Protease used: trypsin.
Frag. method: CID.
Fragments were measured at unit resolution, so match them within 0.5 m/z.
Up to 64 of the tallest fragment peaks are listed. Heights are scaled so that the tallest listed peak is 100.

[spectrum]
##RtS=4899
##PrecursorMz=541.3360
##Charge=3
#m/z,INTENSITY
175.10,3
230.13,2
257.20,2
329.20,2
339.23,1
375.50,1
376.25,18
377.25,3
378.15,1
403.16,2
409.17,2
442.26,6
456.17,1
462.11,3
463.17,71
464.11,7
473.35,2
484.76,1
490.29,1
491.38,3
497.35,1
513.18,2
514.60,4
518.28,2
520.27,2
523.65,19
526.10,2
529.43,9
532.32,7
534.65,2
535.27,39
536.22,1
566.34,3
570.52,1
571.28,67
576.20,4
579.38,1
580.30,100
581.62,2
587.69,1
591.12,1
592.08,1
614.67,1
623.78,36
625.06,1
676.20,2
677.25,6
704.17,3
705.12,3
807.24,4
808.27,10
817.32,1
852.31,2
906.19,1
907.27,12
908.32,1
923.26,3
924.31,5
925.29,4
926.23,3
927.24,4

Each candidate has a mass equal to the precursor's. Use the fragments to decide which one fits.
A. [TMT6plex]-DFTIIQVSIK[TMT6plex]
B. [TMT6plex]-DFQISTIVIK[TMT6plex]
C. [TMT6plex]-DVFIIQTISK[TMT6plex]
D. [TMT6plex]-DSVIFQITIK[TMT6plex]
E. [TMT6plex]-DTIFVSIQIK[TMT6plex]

Answer: C

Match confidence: 99%
Fragment matches:
- 376.25: y1
- 463.17: y2
- 576.20: y3
- 677.25: y4
- 704.17: b4
- 817.32: b5
- 523.65: b7++
- 580.30: b8++
- 623.78: b9++
- 571.28: b8-H2O++
- 535.27: p-H2O+++
- 377.25: y1 isotope